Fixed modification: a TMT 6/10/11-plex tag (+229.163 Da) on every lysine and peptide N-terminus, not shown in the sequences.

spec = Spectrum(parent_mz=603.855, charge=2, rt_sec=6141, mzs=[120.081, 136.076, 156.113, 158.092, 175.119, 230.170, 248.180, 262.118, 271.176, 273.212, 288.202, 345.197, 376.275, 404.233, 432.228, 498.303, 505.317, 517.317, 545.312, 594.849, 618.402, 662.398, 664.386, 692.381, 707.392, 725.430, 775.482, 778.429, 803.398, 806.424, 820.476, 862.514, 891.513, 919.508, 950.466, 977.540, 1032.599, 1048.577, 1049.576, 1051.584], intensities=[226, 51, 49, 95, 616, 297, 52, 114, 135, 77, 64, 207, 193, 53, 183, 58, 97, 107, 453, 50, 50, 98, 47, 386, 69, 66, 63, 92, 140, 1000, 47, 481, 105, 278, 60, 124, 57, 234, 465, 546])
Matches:
- DSIFNILR	99%
PTMs: only the fixed ones; Monoisotopic mass: 1205.6971 Da; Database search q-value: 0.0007; Protein match: RE12402p (Dmel\CG11737, Q9VHQ5); Position in protein: 180-187; Taxon: Drosophila melanogaster; Precursor neutral mass: 1205.695 Da; Order taken from the database: none
Peak annotations: 175.119 [y1] | 288.202 [y2] | 662.398 [y5] | 775.482 [y6] | 862.514 [y7] | 345.197 [b1] | 432.228 [b2] | 545.312 [b3] | 692.381 [b4] | 806.424 [b5] | 919.508 [b6] | 1032.599 [b7] | 158.092 [y1-NH3] | 271.176 [y2-NH3] | 498.303 [y4-NH3] | 404.233 [a2] | 517.317 [a3] | 664.386 [a4] | 778.429 [a5] | 891.513 [a6] | 594.849 [p-H2O(2+)] | 262.118 [internal-FN] | 120.081 [imm. F] | 230.170 [tag ion]

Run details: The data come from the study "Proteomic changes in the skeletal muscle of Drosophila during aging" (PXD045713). Organism: Drosophila melanogaster. Recorded for this sample: run type: fraction series; strain: w1118; material: thorax (skeletal muscle), male; mixed conditions: age 1 week and 8 weeks; fraction: 7. Protein cleavage by trypsin. The peptide ions were fragmented by HCD; the mass spectrometer was Orbitrap Fusion.